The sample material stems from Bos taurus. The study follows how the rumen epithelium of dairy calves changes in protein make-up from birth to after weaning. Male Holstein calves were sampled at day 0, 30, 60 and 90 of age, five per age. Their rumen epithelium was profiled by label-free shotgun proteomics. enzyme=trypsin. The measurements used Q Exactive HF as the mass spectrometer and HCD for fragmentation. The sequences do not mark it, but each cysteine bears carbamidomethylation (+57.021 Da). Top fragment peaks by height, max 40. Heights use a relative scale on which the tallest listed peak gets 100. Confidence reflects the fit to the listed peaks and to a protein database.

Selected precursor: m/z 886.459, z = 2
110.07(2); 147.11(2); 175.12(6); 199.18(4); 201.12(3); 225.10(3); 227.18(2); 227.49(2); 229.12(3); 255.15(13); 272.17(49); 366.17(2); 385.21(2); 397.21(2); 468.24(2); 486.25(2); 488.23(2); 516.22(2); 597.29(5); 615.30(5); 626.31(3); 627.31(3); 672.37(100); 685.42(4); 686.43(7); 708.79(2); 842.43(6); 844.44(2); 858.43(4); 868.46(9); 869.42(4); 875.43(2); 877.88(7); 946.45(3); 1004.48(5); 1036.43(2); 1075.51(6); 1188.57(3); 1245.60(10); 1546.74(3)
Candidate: ILNSVGIEADDDRLNK
Confidence in the match: 0.90
Elemental formula: C74H126N22O28 | Monoisotopic mass: 1770.9112 Da | Explained intensity: 11% | Species: Bos taurus | Observed mass: 1770.903 Da | Residues whose order the peaks leave open: N3-V5, D10-N15
Matched peaks: y11 = 1245.60 | y9 = 1075.51 | a2 = 199.18 | y8 = 946.45 | y10 = 1188.57 | y1 = 147.11 | b2 = 227.18 | y7 = 875.43